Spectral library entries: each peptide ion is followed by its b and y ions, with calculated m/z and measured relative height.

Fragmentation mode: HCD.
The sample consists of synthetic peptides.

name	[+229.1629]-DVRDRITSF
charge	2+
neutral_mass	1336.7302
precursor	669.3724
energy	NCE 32
#mass  Int. [%]  assignment
166.09  4  y1+
253.12  5  y2+
345.20  25  b1+
358.20  2  b4++
436.25  7  b5++
444.27  1  b2+
497.28  100  y8++
543.32  2  b7++
586.83  16  b8++
600.37  5  b3+
623.35  26  y5+
715.39  18  b4+
738.38  8  y6+
993.55  13  y8+
//

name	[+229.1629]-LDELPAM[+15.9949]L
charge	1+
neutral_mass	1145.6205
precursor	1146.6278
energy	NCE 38
#mass  Int. [%]  assignment
279.14  5  y2+
343.25  13  b1+
350.17  2  y3+
447.23  4  y4+
458.28  64  b2+
587.32  100  b3+
700.41  37  b4+
797.46  5  b5+
868.50  7  b6+
//

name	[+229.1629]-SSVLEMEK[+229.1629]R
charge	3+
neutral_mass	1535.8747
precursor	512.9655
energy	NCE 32
#mass  Int. [%]  assignment
175.12  27  y1+
266.69  100  y2++
317.20  5  b1+
331.21  2  y3++
396.73  81  y4++
404.23  9  b2+
461.25  2  y5++
503.30  44  b3+
517.80  4  y6++
532.38  3  y2+
567.33  4  y7++
610.85  11  y8++
616.39  26  b4+
681.89  36  b8++
745.43  49  b5+
792.46  2  y4+
876.47  7  b6+
921.50  2  y5+
1005.51  18  b7+
1034.59  2  y6+
//

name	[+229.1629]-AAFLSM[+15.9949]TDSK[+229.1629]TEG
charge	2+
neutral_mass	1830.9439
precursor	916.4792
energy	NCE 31
#mass  Int. [%]  assignment
301.21  68  b1+
372.24  74  b2+
519.31  84  b3+
632.40  68  b4+
663.39  16  y4+
719.43  32  b5+
750.42  100  y5+
763.92  16  b10++
814.44  11  b11++
865.45  37  y6+
866.46  16  b6+
878.96  21  b12++
966.49  21  y7+
967.51  16  b7+
1082.54  16  b8+
1113.53  5  y8+
1200.56  16  y9+
1313.65  11  y10+
//

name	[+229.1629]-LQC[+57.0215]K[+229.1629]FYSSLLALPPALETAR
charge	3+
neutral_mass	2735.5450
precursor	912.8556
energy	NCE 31
#mass  Int. [%]  assignment
175.12  4  y1+
343.25  4  b1+
347.20  4  y3+
427.74  20  y8++
494.80  2  b4++
568.34  8  b5++
649.87  10  b6++
693.39  8  b7++
736.90  20  b8++
757.42  10  y7+
793.44  39  b9++
849.99  57  b10++
854.47  96  y8+
885.50  100  b11++
942.05  78  b12++
967.56  18  y9+
1038.59  24  y10+
1133.63  2  y18++
1151.68  14  y11+
1197.66  6  y19++
1264.76  2  y12+
1281.72  2  b19++
1351.79  2  y13+
1438.83  2  y14+
1883.09  2  b12+
//

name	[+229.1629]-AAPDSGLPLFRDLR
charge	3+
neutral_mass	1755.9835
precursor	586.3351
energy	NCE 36
#mass  Int. [%]  assignment
175.12  15  y1+
288.20  100  y2+
301.21  9  b1+
372.24  16  b2+
403.23  2  y3+
458.77  5  y7++
584.32  21  b4+
587.34  31  y10++
671.36  2  b5+
677.89  3  b11++
693.38  4  y12++
728.38  23  b6+
728.90  2  y13++
735.40  64  b12++
791.94  2  b13++
841.46  10  b7+
916.54  4  y7+
//